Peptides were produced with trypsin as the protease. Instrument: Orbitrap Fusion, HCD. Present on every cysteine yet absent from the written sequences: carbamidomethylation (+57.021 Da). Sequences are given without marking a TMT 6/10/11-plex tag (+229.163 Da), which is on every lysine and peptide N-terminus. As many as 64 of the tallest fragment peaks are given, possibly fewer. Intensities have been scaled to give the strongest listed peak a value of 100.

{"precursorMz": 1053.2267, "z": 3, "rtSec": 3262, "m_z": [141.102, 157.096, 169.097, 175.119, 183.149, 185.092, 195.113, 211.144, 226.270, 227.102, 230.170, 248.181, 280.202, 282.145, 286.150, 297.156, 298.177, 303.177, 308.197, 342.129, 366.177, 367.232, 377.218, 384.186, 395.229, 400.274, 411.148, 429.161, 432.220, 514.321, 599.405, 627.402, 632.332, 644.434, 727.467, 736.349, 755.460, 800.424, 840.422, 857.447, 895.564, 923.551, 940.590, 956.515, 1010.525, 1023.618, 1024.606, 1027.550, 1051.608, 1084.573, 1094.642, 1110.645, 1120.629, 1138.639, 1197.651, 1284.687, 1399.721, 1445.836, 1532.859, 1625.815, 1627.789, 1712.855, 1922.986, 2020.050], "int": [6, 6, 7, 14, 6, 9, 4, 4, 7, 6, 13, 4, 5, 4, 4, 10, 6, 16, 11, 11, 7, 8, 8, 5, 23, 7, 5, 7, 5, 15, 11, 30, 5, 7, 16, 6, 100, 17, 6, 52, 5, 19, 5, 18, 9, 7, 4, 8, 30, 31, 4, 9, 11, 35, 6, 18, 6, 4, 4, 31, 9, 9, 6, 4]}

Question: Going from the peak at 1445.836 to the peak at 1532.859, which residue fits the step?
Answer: Peak-to-peak difference 87.023; matches serine (S), residue mass 87.032.

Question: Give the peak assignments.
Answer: 175.119: y1, 303.177: y2, 432.220: y3, 632.332: y5, 800.424: y7, 857.447: y8, 956.515: y9, 1027.550: y10, 1084.573: y11, 1197.651: y12, 1284.687: y13, 1399.721: y14, 1625.815: y16, 1712.855: y17, 1922.986: y19, 2020.050: y20, 1010.525: y20^2+, 400.274: b2, 514.321: b4, 627.402: b5, 755.460: b6, 923.551: b8, 1051.608: b9, 1138.639: b10, 1445.836: b13, 1532.859: b14, 286.150: y2-NH3, 840.422: y8-NH3, 1120.629: b10-H2O, 599.405: a5, 727.467: a6, 1023.618: a9, 1110.645: a10, 141.102: PA-CO internal, 157.096: VG internal, 169.097: PA internal, 183.149: PL-CO internal, 185.092: SP internal, 195.113: PP internal, 211.144: PL internal, 227.102: PE internal, 282.145: SPP internal, 297.156: QPA internal, 298.177: PLS internal, 308.197: PPL internal, 342.129: PED internal, 384.186: PAQS internal, 395.229: SPPL internal, 429.161: SPED internal, 230.170: intact tag

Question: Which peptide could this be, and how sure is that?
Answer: GLGGLQPAQSPPLSPEDSLGAVGPASLEQR
Probability correct: 99%
Alternative assignments: none in contention

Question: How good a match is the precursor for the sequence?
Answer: Compared with the calculated m/z (1053.2279), the error amounts to -1.1 ppm.

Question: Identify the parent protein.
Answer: Reduced folate transporter (SLC19A1, P41440), residues 490 to 519.

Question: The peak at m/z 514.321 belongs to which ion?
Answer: The ion b4 accounts for m/z 514.321: the first 4 residues (GLGG), charge 1+.

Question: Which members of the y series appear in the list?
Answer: y1, y2, y3, y5, y7, y8, y9, y10, y11, y12, y13, y14, y16, y17, y19 and y20.